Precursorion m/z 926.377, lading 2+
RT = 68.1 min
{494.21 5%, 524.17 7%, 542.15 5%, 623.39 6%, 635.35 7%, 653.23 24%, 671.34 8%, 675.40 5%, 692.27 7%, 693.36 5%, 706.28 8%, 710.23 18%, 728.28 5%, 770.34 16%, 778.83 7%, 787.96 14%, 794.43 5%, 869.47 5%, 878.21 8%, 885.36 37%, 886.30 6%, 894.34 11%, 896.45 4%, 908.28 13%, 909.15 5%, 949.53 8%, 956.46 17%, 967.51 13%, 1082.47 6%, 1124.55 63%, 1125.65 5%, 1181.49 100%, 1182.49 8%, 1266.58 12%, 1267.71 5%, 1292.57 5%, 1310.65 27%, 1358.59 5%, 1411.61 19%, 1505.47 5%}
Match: GGYYTEGPAADFEM[Oxidation]GDR, secure
Molecular formula: C79H110N20O30S
Monoisotopic mass: 1850.7417 Da
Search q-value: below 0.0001
Residues whose order the peaks leave open: P8-A9, M14-R17
Assignments: y4 = 494.21, b5-18 = 524.17, b5 = 542.15, y5 = 623.39, b6-18 = 653.23, b6 = 671.34, y13^2 = 706.28, b7-18 = 710.23, b7 = 728.28, y6 = 770.34, y14-18^2 = 778.83, y14^2 = 787.96, y15^2 = 869.47, y7 = 885.36, y7 iso1 = 886.30, b9 = 896.45, b10-18 = 949.53, y8 = 956.46, b10 = 967.51, b11 = 1082.47, y10 = 1124.55, y10 iso1 = 1125.65, y11 = 1181.49, y11 iso1 = 1182.49, y12-18 = 1292.57, y12 = 1310.65, b13 = 1358.59, y13 = 1411.61

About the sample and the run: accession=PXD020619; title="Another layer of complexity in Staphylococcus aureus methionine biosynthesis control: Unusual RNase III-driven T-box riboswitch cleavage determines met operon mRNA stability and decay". Sample organism: Staphylococcus aureus subsp. aureus str. Newman. Conditions of this sample: strain: Newman; material: cells; medium: chemically defined medium without methionine; treatment: methionine addition after methionine deprivation; dose: 10 mM methionine; time: 60 min after methionine addition; method: Orbitrap Elite, label-free. Protease: trypsin. Precursor fragmentation: CID. Fragment m/z values are accurate only to about 0.5.